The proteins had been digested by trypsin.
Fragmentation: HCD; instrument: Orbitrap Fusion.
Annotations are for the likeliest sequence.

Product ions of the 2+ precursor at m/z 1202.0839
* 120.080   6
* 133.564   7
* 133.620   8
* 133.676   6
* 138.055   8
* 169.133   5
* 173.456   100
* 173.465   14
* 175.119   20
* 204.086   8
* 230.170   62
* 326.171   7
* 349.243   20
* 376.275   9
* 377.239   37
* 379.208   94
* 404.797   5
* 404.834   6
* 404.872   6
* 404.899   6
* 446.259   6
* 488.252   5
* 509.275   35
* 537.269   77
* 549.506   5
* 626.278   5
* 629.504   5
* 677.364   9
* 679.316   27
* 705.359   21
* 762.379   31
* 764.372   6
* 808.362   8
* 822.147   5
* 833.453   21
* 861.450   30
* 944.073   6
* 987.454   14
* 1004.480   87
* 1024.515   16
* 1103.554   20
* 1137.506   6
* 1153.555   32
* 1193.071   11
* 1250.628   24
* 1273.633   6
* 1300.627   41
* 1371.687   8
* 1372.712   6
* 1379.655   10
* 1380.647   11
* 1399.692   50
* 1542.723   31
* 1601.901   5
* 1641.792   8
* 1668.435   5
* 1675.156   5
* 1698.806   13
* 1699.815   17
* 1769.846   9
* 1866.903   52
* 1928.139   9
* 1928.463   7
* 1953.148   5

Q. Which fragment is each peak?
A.
y1 175.119
y3 379.208
y6 679.316
y7 808.362
y9 1004.480
y10 1103.554
y11 1250.628
y12 1379.655
y13 1542.723
y14 1641.792
y15 1698.806
y16 1769.846
y17 1866.903
b1 377.239
b2 537.269
b4 705.359
b5 762.379
b6 861.450
b7 1024.515
b8 1153.555
b9 1300.627
b10 1399.692
y9-NH3 987.454
a1 349.243
a2 509.275
a4 677.364
a6 833.453
precursor-H2O++ 1193.071
int PVE 326.171
int PAGVY 488.252
int PVEQGD 626.278
Imm-F 120.080
intact tag 230.170
y12 isotope 1380.647
y15 isotope 1699.815

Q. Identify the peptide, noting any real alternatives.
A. [TMT6plex]-FC[Carbamidomethyl]PAGVYEFVPVEQGDGFR (very high)

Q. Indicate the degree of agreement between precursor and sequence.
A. Against the calculated m/z of 1202.0857, the error is -1.5 ppm.